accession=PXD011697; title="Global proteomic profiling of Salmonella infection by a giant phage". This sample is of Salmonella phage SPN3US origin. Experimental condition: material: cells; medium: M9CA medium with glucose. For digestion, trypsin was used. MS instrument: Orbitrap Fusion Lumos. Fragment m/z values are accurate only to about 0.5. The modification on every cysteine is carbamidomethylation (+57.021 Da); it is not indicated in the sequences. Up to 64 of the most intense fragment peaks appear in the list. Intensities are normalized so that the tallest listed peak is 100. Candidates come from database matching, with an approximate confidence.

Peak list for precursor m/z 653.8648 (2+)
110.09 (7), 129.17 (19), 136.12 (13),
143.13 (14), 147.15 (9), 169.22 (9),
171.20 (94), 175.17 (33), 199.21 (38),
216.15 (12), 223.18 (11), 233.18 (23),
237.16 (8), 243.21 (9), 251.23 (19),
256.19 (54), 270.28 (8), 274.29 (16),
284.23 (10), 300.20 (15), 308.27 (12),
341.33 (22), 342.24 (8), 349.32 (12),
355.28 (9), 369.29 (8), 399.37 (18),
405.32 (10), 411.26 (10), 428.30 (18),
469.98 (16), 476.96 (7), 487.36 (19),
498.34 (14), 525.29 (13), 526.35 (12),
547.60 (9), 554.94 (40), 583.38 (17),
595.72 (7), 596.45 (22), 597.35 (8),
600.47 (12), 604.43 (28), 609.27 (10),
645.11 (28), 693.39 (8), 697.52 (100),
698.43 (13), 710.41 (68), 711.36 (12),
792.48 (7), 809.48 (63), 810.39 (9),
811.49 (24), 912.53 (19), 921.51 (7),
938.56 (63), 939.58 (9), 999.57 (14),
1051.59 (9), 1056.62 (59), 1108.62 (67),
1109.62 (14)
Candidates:
  VVGLEVNANHVR | 0.99
Molecular formula: C56H95N19O17; Monoisotopic mass: 1305.7153 Da; Mass error: -0.2 ppm; Intensity explained: 56%; Bonds covered: 11 of 11; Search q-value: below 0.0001; Observed mass: 1305.715 Da
Peak identities: imm(H) (110.09), a2 (171.20), y1 (175.17), b2 (199.21), b3 (256.19), y2 (274.29), a4 (341.33), b4 (369.29), y7^2 (405.32), y3 (411.26), y8^2 (469.98), b5 (498.34), y4 (525.29), y10^2 (554.94), y5 (596.45), y11^2 (604.43), p-H2O^2 (645.11), y6 (710.41), y7-NH3 (792.48), y7 (809.48), y7 M+1 (810.39), y8-NH3 (921.51), y8 (938.56), y8 M+1 (939.58), y9 (1051.59), y10 (1108.62), y10 M+1 (1109.62)